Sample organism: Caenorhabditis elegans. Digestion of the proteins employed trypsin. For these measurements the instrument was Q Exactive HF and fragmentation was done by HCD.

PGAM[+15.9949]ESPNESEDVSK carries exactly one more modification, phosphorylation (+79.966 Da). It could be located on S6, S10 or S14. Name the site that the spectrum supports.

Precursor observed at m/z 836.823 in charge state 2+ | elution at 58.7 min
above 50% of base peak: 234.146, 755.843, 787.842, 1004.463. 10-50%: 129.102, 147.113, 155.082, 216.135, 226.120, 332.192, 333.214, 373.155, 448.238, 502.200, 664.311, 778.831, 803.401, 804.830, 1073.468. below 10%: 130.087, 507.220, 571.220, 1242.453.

The site is S6: PGAM[+15.9949]ES[+79.9663]PNESEDVSK. Ion evidence (y6 at 664.311 and y9 at 1004.463) fits S6, not S10. Judged by y2 at 234.146, y3 at 333.214 and y9 at 1004.463, the fit is to S6 and not to S14.

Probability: 0.99
Ion assignments: y1 147.113, y2 234.146, y3 333.214, y4 448.238, y6 664.311, y9 1004.463, b2 155.082, b3 226.120, b4 373.155, b5 502.200, y1-H2O 129.102, y1-NH3 130.087, y2-H2O 216.135, y10-H3PO4 1073.468, b6-H3PO4 571.220, b12-H3PO4 1242.453, p-H3PO4++ 787.842, p-CH4SO++ 804.830